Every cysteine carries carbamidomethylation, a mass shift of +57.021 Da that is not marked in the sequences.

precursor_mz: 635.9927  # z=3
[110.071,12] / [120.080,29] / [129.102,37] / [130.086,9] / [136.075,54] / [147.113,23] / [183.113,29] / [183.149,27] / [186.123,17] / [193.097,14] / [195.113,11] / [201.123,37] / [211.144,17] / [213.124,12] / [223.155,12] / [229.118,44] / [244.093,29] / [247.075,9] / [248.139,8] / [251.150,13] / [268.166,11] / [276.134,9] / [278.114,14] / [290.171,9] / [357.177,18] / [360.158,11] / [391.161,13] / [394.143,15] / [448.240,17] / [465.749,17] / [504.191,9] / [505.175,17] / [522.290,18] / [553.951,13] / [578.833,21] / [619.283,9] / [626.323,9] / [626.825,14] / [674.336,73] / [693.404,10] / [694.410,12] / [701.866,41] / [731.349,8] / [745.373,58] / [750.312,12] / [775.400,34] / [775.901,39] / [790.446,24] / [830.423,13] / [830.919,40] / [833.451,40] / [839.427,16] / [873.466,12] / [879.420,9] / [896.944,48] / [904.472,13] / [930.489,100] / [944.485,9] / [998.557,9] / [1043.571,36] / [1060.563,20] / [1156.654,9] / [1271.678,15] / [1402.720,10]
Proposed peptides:
- LDQFMDLIGKAPESAE[Methyl]K (prob. 0.90)
Modifications: methylation on E16
Theoretical neutral mass: 1904.9554 Da
Share of listed intensity explained: 68%
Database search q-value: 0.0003
Measured neutral mass: 1904.956 Da
Order not shown by the fragments: P12-E13, S14-A15
Matched peaks: 120.080: immonium F, 129.102: y1-18, 130.086: y1-17, 147.113: y1, 186.123: internal-GK, 201.123: a2, 229.118: b2, 244.093: internal-DQ, 247.075: internal-MD, 248.139: internal-QF-28, 276.134: internal-QF, 290.171: y2, 357.177: b3, 360.158: internal-MDL, 391.161: internal-DQF, 394.143: internal-FMD, 448.240: y4, 465.749: y9^2, 522.290: y10^2, 578.833: y11^2, 674.336: y6, 701.866: y13^2, 745.373: y7, 750.312: b6, 775.400: y14^2, 775.901: y14^2 iso1, 830.423: y15-18^2, 830.919: y15-17^2, 839.427: y15^2, 873.466: y8, 896.944: y16^2, 930.489: y9, 1043.571: y10, 1156.654: y11, 1271.678: y12, 1402.720: y13

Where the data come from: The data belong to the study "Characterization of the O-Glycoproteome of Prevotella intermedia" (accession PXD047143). In terms of species, the sample is from Prevotella intermedia ATCC 25611 = DSM 20706. Experimental condition: strain: ATCC 25611. Peptides were produced with trypsin as the protease. Instrument of acquisition: Orbitrap Fusion Lumos.